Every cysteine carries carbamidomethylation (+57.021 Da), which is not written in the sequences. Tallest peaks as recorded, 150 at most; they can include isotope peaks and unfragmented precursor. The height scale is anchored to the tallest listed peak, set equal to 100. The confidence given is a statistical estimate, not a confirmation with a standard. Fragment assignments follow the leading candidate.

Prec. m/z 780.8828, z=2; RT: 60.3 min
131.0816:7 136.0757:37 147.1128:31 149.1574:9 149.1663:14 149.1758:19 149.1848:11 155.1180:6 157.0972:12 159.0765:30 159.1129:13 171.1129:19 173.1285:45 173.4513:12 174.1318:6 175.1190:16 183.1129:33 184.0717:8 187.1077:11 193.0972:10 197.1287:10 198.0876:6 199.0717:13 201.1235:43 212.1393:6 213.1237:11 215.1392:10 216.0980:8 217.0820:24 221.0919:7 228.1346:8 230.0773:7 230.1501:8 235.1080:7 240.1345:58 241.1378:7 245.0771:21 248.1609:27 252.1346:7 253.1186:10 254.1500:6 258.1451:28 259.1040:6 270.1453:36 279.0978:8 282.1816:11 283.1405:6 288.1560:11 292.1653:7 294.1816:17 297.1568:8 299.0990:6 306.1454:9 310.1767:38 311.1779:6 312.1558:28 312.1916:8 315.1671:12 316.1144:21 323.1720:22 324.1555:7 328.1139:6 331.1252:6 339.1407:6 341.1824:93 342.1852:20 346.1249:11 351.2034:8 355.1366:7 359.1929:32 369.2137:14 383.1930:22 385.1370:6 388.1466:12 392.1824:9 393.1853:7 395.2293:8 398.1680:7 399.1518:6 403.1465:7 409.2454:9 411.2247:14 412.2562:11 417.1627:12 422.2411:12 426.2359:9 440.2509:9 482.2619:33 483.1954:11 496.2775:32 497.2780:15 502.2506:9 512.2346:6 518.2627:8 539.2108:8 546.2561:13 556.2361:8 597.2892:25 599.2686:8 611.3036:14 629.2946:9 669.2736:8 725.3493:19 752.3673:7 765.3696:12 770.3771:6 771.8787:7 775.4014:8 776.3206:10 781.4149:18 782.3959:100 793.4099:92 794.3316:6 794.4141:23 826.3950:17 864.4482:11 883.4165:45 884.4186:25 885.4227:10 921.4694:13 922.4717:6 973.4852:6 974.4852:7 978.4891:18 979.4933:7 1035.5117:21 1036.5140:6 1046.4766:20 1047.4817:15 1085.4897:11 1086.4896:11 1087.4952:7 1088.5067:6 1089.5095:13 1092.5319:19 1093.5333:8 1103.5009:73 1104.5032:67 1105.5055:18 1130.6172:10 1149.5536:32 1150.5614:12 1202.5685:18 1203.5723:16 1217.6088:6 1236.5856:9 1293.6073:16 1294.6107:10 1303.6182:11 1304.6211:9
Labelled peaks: 147.1128 is y1, 310.1767 is y2, 409.2454 is y3, 496.2775 is y4, 611.3036 is y5, 725.3493 is y6, 826.3950 is y7, 883.4165 is y8, 1046.4766 is y9, 1103.5009 is y10, 1202.5685 is y11, 1303.6182 is y12, 159.0765 is b2, 258.1451 is b3, 359.1929 is b4, 292.1653 is y2-H2O, 1085.4897 is y10-H2O, 240.1345 is b3-H2O, 341.1824 is b4-H2O, 440.2509 is b5-H2O, 131.0816 is a2, 230.1501 is a3, 771.8787 is parent-H2O++, 270.1453 is SVT-H2O internal, 288.1560 is SVT internal, 331.1252 is TND internal, 388.1466 is GTND internal, 136.0757 is immonium Y, 241.1378 is b3-H2O M+1, 311.1779 is y2 M+1, 342.1852 is b4-H2O M+1, 497.2780 is y4 M+1, 884.4186 is y8 M+1, 885.4227 is y8 M+2, 1047.4817 is y9 M+1, 1086.4896 is y10-H2O M+1, 1087.4952 is y10-H2O M+2, 1088.5067 is y10-H2O M+3, 1104.5032 is y10 M+1, 1105.5055 is y10 M+2, 1203.5723 is y11 M+1, 1304.6211 is y12 M+1
Match: ASVTVGYGTNDSVYK 99%
Calculated monoisotopic mass: 1559.7468 Da | Matched intensity: 39% | Backbone bonds with an ion: 13 of 14 | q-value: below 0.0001 | Source protein: Outer membrane insertion signal domain protein (HMPREF0397_0690, D5RBV5) | Position in protein: 24-38 | Taxon: Fusobacterium nucleatum | Order not shown by the fragments: A1-S2

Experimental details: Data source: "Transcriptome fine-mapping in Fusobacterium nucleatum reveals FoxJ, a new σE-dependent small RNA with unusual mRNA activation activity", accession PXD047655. The sample was obtained from Fusobacterium nucleatum subsp. nucleatum ATCC 23726. Gel band excision with in-gel trypsin digestion, or reduction/alkylation, acetone precipitation, Lys-C/trypsin digestion of total protein; nanoLC-MS/MS on Orbitrap Fusion ETD with EASY-nLC 1000; MaxQuant label-free quantification. Sample conditions: strain: ATCC 23726; material: cells; genome: NZ_CP028109.1. Protease used: trypsin. Mass spectrometer Orbitrap Fusion, fragmentation HCD.